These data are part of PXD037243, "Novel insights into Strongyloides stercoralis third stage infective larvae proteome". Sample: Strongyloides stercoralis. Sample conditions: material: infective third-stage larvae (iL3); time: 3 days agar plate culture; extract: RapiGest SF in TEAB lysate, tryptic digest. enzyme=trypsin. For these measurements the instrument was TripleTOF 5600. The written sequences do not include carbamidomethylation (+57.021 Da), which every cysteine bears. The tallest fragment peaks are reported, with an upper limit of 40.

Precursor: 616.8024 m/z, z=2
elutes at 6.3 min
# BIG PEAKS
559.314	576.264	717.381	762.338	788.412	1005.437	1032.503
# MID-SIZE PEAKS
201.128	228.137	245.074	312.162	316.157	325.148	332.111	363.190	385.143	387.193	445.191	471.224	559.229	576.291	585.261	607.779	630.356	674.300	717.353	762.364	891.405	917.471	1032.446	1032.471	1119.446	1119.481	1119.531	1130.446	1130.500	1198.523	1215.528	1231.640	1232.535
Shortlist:
- LSDEASAPVDTK (almost certain)
Modified residues: none; Formula: C51H85N13O22; Precursor mass error: -2.4 ppm; Intensity explained: 40%; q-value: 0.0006; Measured neutral mass: 1231.590 Da; Order not fixed by the main ion series: P8-V9, D10-K12
Fragment assignments: 201.128 (b2), 316.157 (b3), 332.111 (int SDE), 363.190 (y3), 445.191 (b4), 559.314 (y5), 585.261 (b6-H2O), 630.356 (y6), 674.300 (b7), 717.381 (y7), 788.412 (y8), 917.471 (y9), 1032.471 (y10), 1119.531 (y11)